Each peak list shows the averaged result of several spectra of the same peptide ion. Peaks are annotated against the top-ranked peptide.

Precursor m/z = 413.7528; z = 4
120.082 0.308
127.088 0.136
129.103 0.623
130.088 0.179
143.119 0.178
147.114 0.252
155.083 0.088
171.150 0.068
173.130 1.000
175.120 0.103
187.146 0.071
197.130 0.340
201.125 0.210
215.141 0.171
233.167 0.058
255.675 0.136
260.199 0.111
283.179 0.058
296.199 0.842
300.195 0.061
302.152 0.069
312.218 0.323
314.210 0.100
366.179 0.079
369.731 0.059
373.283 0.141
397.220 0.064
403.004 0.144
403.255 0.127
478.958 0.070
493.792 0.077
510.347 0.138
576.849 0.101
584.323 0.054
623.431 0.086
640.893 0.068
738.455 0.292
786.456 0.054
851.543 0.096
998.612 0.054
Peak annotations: 147.114 y1, 260.199 y2, 373.283 y3, 187.146 y3 2+, 510.347 y4, 255.675 y4 2+, 623.431 y5, 312.218 y5 2+, 738.455 y6, 369.731 y6 2+, 851.543 y7, 998.612 y8, 576.849 y10 2+, 640.893 y11 2+, 129.103 y1-H2O, 130.088 y1-NH3, 283.179 int KGP, 302.152 int GPF, 366.179 int DLH, 120.082 F immonium
Assignment: (carb)-SLKKGPFIDLHLLK
Confidence in the match: favoured, 65%
Lower-ranked matches: SLK(carb)KGPFIDLHLLK [outside chance, 30%]
Too few site-determining ions to place the modification firmly.
Source protein: Small ribosomal subunit protein uS19 (rpsS, P0A7U3); Position in protein: 4-17; Species: Escherichia coli

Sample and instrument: The sample was taken from Escherichia coli. Which fragmentation method? HCD.